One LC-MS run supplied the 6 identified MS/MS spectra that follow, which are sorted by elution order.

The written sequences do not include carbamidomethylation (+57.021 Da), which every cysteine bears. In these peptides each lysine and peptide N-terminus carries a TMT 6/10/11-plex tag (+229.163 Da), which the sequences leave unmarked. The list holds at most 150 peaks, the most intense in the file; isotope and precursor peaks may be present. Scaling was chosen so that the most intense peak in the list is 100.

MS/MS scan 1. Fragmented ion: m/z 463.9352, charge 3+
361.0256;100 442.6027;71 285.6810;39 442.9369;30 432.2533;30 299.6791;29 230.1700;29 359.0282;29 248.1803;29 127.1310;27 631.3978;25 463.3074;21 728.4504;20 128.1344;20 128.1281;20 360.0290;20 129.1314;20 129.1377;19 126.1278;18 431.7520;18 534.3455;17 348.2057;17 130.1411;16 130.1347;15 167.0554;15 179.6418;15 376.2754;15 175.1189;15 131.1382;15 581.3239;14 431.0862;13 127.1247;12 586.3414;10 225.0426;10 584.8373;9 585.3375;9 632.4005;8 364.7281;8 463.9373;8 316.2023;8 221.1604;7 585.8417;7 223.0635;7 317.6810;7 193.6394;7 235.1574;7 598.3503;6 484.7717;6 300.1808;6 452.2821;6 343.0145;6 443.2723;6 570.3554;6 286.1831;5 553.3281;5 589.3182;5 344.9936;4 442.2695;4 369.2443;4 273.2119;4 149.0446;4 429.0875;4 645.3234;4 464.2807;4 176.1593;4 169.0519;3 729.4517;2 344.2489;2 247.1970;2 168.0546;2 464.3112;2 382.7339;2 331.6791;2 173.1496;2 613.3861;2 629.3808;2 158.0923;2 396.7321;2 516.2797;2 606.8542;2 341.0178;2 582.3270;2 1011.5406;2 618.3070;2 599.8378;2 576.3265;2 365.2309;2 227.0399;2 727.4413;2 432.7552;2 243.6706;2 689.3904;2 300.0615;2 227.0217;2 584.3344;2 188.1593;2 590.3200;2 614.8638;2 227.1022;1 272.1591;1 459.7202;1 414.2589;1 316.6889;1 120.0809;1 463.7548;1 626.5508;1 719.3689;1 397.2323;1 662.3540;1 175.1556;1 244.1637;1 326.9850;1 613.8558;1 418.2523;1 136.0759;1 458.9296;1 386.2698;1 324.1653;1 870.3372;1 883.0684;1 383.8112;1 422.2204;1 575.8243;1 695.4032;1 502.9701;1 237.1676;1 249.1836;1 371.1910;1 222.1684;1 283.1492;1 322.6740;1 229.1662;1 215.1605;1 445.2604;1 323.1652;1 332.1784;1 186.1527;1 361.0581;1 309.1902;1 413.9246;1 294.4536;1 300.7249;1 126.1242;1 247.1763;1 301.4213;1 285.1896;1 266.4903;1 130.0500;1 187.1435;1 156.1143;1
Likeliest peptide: RM(ox)EPPASK
Confidence: highly likely, 90%
Modifications: oxidation on M2
Annotated peaks: 126.1242: reporter, 126.1278: reporter, 127.1247: reporter, 127.1310: reporter, 128.1281: reporter, 128.1344: reporter, 129.1314: reporter, 129.1377: reporter, 130.1347: reporter, 130.1411: reporter, 131.1382: reporter, 193.6394: b1++, 230.1700: cleaved tag, 316.2023: y4++, 322.6740: b3-H2O++, 323.1652: b3-NH3++, 331.6791: b3++, 332.1784: b3++ isotope, 364.7281: y5++, 365.2309: y5++ isotope, 376.2754: y1, 386.2698: b1, 442.6027: prec-CH4SO+++, 442.9369: prec-CH4SO+++ isotope, 443.2723: prec-CH4SO+++ 2nd isotope, 463.9373: prec+++, 516.2797: b2-NH3, 534.3455: y3, 598.3503: b3-CH4SO, 613.3861: y4-H2O, 631.3978: y4, 632.4005: y4 isotope, 645.3234: b3-NH3, 662.3540: b3, 695.4032: prec++, 728.4504: y5, 729.4517: y5 isotope

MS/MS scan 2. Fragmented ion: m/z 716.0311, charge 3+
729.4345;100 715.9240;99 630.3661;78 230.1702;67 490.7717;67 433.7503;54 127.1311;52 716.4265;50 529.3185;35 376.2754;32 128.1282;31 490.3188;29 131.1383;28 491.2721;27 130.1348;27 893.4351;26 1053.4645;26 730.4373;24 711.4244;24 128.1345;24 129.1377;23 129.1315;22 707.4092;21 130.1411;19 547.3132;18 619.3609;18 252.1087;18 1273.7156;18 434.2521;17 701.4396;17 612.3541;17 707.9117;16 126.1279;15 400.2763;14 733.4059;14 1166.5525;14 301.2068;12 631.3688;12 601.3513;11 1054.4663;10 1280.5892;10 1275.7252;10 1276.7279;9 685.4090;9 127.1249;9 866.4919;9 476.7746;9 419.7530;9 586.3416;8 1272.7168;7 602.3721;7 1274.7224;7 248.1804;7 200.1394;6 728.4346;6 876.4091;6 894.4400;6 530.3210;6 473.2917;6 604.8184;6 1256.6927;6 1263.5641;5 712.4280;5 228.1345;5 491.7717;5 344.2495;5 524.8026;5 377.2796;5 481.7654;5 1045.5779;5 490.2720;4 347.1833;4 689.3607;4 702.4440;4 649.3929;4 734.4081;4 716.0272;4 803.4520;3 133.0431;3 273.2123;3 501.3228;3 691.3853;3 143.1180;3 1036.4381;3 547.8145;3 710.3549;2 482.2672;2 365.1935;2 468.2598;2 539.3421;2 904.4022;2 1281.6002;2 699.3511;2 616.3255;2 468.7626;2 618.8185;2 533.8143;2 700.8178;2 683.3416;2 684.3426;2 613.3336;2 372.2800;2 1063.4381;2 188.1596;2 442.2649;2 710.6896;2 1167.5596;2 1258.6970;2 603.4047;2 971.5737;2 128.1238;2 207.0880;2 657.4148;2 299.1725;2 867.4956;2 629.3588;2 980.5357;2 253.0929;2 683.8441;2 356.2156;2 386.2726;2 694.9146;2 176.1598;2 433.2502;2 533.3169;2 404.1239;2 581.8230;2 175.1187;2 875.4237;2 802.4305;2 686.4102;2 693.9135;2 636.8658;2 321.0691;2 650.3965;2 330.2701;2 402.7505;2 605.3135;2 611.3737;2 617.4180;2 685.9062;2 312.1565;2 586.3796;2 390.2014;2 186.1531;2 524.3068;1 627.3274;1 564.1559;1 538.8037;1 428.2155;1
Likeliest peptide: AVETVHNLCCNENK
Confidence: almost certain, 99%
Modifications: only the fixed ones
Annotated peaks: 126.1279: reporter, 127.1249: reporter, 127.1311: reporter, 128.1238: reporter, 128.1282: reporter, 128.1345: reporter, 129.1315: reporter, 129.1377: reporter, 130.1348: reporter, 130.1411: reporter, 131.1383: reporter, 133.0431: immonium C(cam), 200.1394: internal NL-CO, 228.1345: internal NL, 230.1702: cleaved tag, 252.1087: internal HN, 273.2123: a1, 301.2068: b1, 321.0691: internal CC, 365.1935: internal HNL, 372.2800: a2, 376.2754: y1, 377.2796: y1 isotope, 400.2763: b2, 404.1239: internal CNE, 433.7503: b6++, 434.2521: b6++ isotope, 473.2917: y2-NH3, 481.7654: b7-H2O++, 482.2672: b7-H2O++ isotope, 490.3188: y2, 490.7717: b7++, 491.2721: b7++ isotope, 491.7717: b7++ 2nd isotope, 501.3228: a3, 529.3185: b3, 530.3210: b3 isotope, 538.8037: b8-NH3++, 547.3132: b8++, 547.8145: b8++ isotope, 564.1559: internal CCNE, 601.3513: y3-H2O, 602.3721: a4, 612.3541: b4-H2O, 618.8185: b9-NH3++, 619.3609: y3, 627.3274: b9++, 630.3661: b4, 631.3688: b4 isotope, 700.8178: y9-NH3++, 701.4396: a5, 702.4440: a5 isotope, 710.3549: prec-NH3+++, 710.6896: prec-NH3+++ isotope, 711.4244: b5-H2O, 712.4280: b5-H2O isotope, 716.0272: prec+++, 729.4345: b5, 730.4373: b5 isotope, 733.4059: y4, 734.4081: y4 isotope, 866.4919: b6, 867.4956: b6 isotope, 875.4237: y5-H2O, 876.4091: y5-NH3, 893.4351: y5, 894.4400: y5 isotope, 980.5357: b7, 1036.4381: y6-NH3, 1053.4645: y6, 1054.4663: y6 isotope, 1166.5525: y7, 1167.5596: y7 isotope, 1263.5641: y8-NH3, 1280.5892: y8, 1281.6002: y8 isotope

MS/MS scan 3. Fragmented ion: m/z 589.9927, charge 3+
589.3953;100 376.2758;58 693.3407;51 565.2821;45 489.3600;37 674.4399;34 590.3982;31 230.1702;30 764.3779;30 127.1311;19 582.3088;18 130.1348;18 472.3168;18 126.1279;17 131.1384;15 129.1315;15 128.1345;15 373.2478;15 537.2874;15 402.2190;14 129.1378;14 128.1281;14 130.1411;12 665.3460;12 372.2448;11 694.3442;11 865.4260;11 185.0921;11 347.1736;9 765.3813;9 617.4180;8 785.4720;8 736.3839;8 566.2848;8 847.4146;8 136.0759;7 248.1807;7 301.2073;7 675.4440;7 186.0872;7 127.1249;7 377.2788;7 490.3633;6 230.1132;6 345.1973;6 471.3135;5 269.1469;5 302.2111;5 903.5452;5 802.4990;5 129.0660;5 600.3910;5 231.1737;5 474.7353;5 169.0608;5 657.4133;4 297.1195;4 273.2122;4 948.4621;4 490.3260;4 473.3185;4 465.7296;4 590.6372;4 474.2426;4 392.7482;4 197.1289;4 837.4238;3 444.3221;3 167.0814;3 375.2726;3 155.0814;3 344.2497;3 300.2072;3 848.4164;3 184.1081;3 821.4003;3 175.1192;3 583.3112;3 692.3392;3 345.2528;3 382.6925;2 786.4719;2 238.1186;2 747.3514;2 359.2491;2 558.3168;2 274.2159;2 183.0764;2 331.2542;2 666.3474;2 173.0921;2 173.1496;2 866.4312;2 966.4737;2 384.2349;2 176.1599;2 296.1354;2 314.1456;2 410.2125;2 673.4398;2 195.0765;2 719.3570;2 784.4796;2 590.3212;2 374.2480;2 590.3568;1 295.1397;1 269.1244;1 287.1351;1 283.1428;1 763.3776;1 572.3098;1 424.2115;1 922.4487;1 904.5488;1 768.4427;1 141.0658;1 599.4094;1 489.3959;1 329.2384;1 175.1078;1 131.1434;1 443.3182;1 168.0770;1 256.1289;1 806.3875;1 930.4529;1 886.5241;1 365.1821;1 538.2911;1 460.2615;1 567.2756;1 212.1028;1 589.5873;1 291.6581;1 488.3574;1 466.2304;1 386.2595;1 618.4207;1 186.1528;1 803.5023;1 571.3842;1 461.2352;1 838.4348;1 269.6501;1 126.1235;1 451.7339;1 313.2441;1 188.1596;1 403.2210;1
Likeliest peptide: DGYQATTQGQLK
Confidence: almost certain, 99%
Modifications: only the fixed ones
Annotated peaks: 126.1235: reporter, 126.1279: reporter, 127.1249: reporter, 127.1311: reporter, 128.1281: reporter, 128.1345: reporter, 129.1315: reporter, 129.1378: reporter, 130.1348: reporter, 130.1411: reporter, 131.1384: reporter, 131.1434: reporter, 136.0759: immonium Y, 155.0814: internal AT-H2O, 173.0921: internal AT, 186.0872: internal QG, 212.1028: internal TQ-H2O, 230.1132: internal TQ, 230.1702: cleaved tag, 231.1737: cleaved tag isotope, 269.1244: internal TQG-H2O, 287.1351: internal TQG, 314.1456: internal QGQ, 345.1973: b1, 359.2491: y1-NH3, 376.2758: y1, 377.2788: y1 isotope, 402.2190: b2, 403.2210: b2 isotope, 489.3600: y2, 490.3633: y2 isotope, 537.2874: a3, 538.2911: a3 isotope, 565.2821: b3, 566.2848: b3 isotope, 599.4094: y3-H2O, 600.3910: y3-NH3, 617.4180: y3, 618.4207: y3 isotope, 657.4133: y4-NH3, 665.3460: a4, 666.3474: a4 isotope, 674.4399: y4, 675.4440: y4 isotope, 693.3407: b4, 694.3442: b4 isotope, 736.3839: a5, 747.3514: b5-NH3, 764.3779: b5, 765.3813: b5 isotope, 785.4720: y5-NH3, 786.4719: y5-NH3 isotope, 802.4990: y5, 803.5023: y5 isotope, 847.4146: b6-H2O, 848.4164: b6-H2O isotope, 865.4260: b6, 866.4312: b6 isotope, 886.5241: y6-NH3, 903.5452: y6, 904.5488: y6 isotope, 948.4621: b7-H2O, 966.4737: b7

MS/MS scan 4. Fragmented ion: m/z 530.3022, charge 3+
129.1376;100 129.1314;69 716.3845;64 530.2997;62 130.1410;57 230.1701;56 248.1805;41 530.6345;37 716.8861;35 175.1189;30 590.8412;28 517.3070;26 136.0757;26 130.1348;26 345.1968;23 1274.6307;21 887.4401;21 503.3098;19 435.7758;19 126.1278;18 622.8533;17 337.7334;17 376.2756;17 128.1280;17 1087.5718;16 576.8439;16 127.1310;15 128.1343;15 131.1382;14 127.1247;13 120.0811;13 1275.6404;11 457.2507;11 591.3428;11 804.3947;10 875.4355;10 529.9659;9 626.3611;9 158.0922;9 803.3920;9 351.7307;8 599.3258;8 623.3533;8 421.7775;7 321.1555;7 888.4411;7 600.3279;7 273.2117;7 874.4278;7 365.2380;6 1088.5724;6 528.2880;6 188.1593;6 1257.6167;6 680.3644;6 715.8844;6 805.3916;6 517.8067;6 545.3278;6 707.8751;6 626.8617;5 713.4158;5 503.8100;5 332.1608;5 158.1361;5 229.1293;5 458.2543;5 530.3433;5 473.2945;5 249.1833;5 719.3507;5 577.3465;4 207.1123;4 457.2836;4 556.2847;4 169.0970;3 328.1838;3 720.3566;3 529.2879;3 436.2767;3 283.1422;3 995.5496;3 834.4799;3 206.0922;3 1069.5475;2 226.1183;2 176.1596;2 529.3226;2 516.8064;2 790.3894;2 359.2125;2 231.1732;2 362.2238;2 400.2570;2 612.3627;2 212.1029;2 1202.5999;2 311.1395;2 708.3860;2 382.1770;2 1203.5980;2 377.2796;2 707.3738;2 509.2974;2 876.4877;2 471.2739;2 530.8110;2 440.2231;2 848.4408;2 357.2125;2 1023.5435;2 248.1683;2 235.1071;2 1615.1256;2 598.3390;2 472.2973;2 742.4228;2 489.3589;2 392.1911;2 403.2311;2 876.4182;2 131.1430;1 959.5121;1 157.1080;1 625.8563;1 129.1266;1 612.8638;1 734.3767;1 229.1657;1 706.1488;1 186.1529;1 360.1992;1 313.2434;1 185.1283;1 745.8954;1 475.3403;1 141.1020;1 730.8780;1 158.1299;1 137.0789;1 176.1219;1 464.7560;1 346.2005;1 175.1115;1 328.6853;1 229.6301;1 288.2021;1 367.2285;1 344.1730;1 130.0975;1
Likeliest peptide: DKPAYFAYR
Confidence: almost certain, 99%
Modifications: only the fixed ones
Annotated peaks: 120.0811: immonium F, 126.1278: reporter, 127.1247: reporter, 127.1310: reporter, 128.1280: reporter, 128.1343: reporter, 129.1266: reporter, 129.1314: reporter, 129.1376: reporter, 130.1348: reporter, 130.1410: reporter, 131.1382: reporter, 131.1430: reporter, 136.0757: immonium Y, 137.0789: immonium Y isotope, 157.1080: y1-H2O, 158.0922: y1-NH3, 175.1189: y1, 176.1219: y1 isotope, 230.1701: cleaved tag, 231.1732: cleaved tag isotope, 321.1555: y2-NH3, 332.1608: internal PAY, 345.1968: b1, 346.2005: b1 isotope, 351.7307: b2++, 382.1770: internal AYF, 392.1911: y3-NH3, 400.2570: b3++, 435.7758: b4++, 436.2767: b4++ isotope, 517.3070: b5++, 517.8067: b5++ isotope, 530.2997: prec+++, 530.6345: prec+++ isotope, 556.2847: y4, 590.8412: b6++, 591.3428: b6++ isotope, 622.8533: y8++, 623.3533: y8++ isotope, 626.3611: b7++, 626.8617: b7++ isotope, 719.3507: y5, 720.3566: y5 isotope, 790.3894: y6, 887.4401: y7, 888.4411: y7 isotope

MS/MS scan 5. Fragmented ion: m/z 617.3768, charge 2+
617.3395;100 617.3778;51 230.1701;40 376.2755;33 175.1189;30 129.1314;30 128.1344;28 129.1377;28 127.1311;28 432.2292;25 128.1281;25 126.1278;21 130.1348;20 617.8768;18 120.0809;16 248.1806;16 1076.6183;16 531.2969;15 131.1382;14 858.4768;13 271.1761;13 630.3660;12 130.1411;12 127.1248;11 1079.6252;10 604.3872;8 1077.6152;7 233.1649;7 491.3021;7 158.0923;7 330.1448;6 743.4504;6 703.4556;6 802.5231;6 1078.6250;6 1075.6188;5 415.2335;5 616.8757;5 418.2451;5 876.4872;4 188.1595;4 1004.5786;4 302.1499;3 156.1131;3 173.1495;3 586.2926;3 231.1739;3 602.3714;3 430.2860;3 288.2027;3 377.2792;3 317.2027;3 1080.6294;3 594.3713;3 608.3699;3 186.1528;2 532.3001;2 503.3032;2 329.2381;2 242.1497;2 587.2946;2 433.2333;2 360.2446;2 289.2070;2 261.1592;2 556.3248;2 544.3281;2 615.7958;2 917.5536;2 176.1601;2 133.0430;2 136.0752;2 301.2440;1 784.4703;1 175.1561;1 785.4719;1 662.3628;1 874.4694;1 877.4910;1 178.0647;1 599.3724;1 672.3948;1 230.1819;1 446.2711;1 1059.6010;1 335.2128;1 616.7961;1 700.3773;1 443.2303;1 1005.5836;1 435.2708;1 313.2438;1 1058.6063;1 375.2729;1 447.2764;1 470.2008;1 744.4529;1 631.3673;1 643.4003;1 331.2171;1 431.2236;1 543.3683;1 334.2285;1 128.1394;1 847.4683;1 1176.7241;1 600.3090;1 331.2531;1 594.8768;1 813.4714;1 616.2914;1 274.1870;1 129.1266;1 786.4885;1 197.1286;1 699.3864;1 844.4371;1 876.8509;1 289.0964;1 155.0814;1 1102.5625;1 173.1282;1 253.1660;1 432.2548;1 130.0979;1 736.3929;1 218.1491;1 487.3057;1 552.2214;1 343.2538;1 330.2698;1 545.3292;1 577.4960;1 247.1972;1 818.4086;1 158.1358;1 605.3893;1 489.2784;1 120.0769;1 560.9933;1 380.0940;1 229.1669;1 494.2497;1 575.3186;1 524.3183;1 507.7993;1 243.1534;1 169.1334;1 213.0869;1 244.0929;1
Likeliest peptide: SDVVLDK
Confidence: almost certain, 99%
Modifications: only the fixed ones
Annotated peaks: 126.1278: reporter, 127.1248: reporter, 127.1311: reporter, 128.1281: reporter, 128.1344: reporter, 128.1394: reporter, 129.1266: reporter, 129.1314: reporter, 129.1377: reporter, 130.1348: reporter, 130.1411: reporter, 131.1382: reporter, 230.1701: cleaved tag, 231.1739: cleaved tag isotope, 317.2027: b1, 376.2755: y1, 377.2792: y1 isotope, 432.2292: b2, 433.2333: b2 isotope, 491.3021: y2, 503.3032: a3, 531.2969: b3, 532.3001: b3 isotope, 602.3714: a4, 604.3872: y3, 605.3893: y3 isotope, 608.3699: prec-H2O++, 617.3778: prec++, 617.8768: prec++ isotope, 630.3660: b4, 631.3673: b4 isotope, 703.4556: y4, 743.4504: b5, 744.4529: b5 isotope, 802.5231: y5, 858.4768: b6, 917.5536: y6

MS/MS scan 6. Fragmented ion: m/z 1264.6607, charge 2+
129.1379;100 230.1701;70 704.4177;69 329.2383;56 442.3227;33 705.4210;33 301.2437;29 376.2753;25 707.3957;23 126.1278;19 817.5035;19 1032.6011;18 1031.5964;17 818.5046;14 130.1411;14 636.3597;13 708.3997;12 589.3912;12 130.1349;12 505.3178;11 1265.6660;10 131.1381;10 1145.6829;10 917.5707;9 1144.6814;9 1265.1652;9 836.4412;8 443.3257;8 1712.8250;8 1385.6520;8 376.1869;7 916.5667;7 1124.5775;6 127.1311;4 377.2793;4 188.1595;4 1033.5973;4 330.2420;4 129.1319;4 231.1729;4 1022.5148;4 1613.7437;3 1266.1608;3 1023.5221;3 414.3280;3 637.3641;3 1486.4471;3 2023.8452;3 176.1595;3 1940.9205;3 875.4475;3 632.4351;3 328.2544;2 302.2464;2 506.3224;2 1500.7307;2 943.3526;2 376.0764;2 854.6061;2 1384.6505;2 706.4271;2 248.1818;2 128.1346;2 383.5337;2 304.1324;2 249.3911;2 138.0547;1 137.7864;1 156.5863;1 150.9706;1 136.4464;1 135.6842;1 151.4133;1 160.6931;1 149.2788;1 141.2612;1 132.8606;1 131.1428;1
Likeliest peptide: VIFDIVDLCTTWEAMEK
Confidence: almost certain, 99%
Modifications: only the fixed ones
Annotated peaks: 126.1278: reporter, 127.1311: reporter, 128.1346: reporter, 129.1319: reporter, 129.1379: reporter, 130.1349: reporter, 130.1411: reporter, 131.1381: reporter, 131.1428: reporter, 230.1701: cleaved tag, 231.1729: cleaved tag isotope, 301.2437: a1, 302.2464: a1 isotope, 329.2383: b1, 330.2420: b1 isotope, 376.1869: internal IFD, 376.2753: y1, 377.2793: y1 isotope, 414.3280: a2, 442.3227: b2, 443.3257: b2 isotope, 505.3178: y2, 506.3224: y2 isotope, 589.3912: b3, 636.3597: y3, 637.3641: y3 isotope, 704.4177: b4, 705.4210: b4 isotope, 706.4271: b4 2nd isotope, 707.3957: y4, 708.3997: y4 isotope, 817.5035: b5, 818.5046: b5 isotope, 836.4412: y5, 916.5667: b6, 1022.5148: y6, 1023.5221: y6 isotope, 1031.5964: b7, 1032.6011: b7 isotope, 1033.5973: b7 2nd isotope, 1144.6814: b8, 1145.6829: b8 isotope, 1384.6505: y9

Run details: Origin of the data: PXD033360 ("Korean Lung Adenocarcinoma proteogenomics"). Source organism: Homo sapiens. Recorded for this sample: material: lung tissue; clinical group: never-smoker lung adenocarcinoma without EGFR or ALK alteration; extract: tryptic peptides, high-pH reversed-phase fraction, global proteome; fraction: 10. Proteins were cut into peptides with trypsin. Spectra from Q Exactive, fragmentation method HCD.